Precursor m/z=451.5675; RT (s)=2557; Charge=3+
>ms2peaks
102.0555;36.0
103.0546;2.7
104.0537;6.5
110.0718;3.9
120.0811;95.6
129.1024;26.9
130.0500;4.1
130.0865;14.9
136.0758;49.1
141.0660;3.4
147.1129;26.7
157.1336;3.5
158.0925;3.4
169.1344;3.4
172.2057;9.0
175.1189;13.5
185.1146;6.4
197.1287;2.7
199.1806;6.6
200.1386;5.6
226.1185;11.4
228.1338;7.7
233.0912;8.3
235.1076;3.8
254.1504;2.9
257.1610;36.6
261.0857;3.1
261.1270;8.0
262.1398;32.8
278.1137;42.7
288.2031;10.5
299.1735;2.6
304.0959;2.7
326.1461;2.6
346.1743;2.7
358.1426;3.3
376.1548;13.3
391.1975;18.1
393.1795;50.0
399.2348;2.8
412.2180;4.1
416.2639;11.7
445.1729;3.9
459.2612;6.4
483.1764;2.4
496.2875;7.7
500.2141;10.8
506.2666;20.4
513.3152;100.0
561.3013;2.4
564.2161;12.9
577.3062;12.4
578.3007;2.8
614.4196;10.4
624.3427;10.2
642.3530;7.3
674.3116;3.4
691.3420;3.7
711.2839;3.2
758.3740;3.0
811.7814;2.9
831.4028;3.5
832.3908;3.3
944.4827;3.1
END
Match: YNILGTNAIMDK
Conf.: 99%
Molecular formula: C59H97N15O19S; Calculated monoisotopic mass: 1351.6806 Da; Matched intensity: 41%; Protein match: Heterogeneous nuclear ribonucleoprotein U-like protein 1 (HNRNPUL1, Q9BUJ2); Species: Homo sapiens; Precursor neutral mass: 1351.681 Da; Residues whose order the peaks leave open: Y1-N2, L4-G5
Ion assignments: 147.1129: y1; 262.1398: y2; 393.1795: y3; 506.2666: y4; 577.3062: y5; 691.3420: y6; 346.1743: y6++; 278.1137: b2; 391.1975: b3; 561.3013: b5; 129.1024: y1-H2O; 130.0865: y1-NH3; 376.1548: y3-NH3; 674.3116: y6-NH3; 831.4028: y8-H2O; 832.3908: y8-NH3; 944.4827: y9-H2O; 261.0857: b2-NH3; 758.3740: b7-H2O; 299.1735: internal-NAI; 104.0537: immonium M; 136.0758: immonium Y

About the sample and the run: Source species: Homo sapiens. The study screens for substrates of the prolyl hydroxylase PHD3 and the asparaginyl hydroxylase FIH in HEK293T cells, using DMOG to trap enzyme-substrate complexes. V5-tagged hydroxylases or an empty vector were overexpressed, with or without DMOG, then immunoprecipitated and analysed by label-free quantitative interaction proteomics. Conditions of this sample: strain: HEK293T; medium: DMEM with 10% fetal calf serum and 2 mM glutamine; method: Q Exactive, HCD, label-free. The proteins underwent trypsin digestion. Ions fragmented via HCD.